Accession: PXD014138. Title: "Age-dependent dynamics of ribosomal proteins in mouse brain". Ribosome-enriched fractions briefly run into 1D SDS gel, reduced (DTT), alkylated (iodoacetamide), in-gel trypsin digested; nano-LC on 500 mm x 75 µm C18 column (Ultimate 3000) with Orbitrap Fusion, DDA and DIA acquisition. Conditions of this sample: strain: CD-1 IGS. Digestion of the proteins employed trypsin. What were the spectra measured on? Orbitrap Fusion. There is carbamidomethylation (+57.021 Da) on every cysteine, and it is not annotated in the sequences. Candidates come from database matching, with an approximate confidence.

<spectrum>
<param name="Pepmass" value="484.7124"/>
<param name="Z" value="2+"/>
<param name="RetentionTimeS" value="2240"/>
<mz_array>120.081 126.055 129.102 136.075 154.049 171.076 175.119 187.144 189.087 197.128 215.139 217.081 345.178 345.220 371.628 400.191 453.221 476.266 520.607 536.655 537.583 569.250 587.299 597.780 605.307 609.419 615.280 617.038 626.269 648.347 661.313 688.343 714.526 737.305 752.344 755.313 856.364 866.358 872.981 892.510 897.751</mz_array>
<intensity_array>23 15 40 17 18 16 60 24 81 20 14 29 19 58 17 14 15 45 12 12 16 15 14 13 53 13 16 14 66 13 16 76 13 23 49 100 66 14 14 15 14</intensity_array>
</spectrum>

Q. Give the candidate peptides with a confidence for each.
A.
- SEM[Oxidation]EMGLR, probability 0.99

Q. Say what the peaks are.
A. 175.119 = y1, 345.220 = y3, 476.266 = y4, 605.307 = y5, 752.344 = y6, 217.081 = b2, 587.299 = y5-H2O, 688.343 = y6-CH4SO, 189.087 = a2
Probably co-isolated: LTEGCSFR (2+), giving 215.139 = b2, 569.250 = y4, 626.269 = y5, 755.313 = y6, 856.364 = y7